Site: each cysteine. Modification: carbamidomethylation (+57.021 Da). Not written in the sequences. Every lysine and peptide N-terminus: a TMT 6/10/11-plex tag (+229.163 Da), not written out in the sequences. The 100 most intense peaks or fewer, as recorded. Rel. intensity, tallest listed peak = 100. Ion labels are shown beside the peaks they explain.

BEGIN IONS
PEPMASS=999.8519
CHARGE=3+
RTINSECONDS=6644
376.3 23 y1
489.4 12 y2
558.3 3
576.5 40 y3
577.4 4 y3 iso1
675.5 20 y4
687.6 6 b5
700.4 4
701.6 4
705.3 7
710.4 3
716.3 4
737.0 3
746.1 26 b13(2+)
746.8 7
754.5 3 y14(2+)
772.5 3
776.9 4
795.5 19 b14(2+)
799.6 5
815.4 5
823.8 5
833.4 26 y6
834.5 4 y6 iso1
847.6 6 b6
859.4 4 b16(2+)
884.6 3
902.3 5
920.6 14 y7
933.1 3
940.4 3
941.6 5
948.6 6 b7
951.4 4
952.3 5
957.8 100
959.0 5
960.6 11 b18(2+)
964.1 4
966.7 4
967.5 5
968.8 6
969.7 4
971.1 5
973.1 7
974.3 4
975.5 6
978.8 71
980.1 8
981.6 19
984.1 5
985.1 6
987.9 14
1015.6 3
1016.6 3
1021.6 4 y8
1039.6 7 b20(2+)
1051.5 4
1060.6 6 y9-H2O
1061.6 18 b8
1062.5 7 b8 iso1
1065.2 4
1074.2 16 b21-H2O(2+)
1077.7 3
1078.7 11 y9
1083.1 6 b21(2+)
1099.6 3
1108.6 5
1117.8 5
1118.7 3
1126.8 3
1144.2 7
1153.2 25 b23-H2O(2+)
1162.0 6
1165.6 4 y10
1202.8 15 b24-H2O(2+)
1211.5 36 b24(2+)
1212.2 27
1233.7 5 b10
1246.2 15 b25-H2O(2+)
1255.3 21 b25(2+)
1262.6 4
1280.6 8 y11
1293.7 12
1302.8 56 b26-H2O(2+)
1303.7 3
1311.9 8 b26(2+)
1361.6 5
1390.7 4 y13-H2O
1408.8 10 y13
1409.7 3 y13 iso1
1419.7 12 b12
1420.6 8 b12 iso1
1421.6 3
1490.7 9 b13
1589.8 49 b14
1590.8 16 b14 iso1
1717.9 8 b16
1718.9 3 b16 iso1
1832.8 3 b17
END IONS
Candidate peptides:
1) LATTACTLGDGEAVGADSGTSSAVSLK - 0.99
PTMs: only the fixed ones
Molecular formula: C119[13C]8H215N31[15N]2O47S
Calculated monoisotopic mass: 2996.5378 Da
Precursor error: -1.3 ppm
Matched intensity: 57%
Bond coverage: 18 of 26
Protein: SUN domain-containing protein 1 (SUN1, O94901)
Species: Homo sapiens

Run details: This sample is of Homo sapiens origin. The digestion used trypsin. Instrument: Orbitrap Fusion Lumos (fragmentation by CID). Fragments were measured at unit resolution, so match them within 0.5 m/z.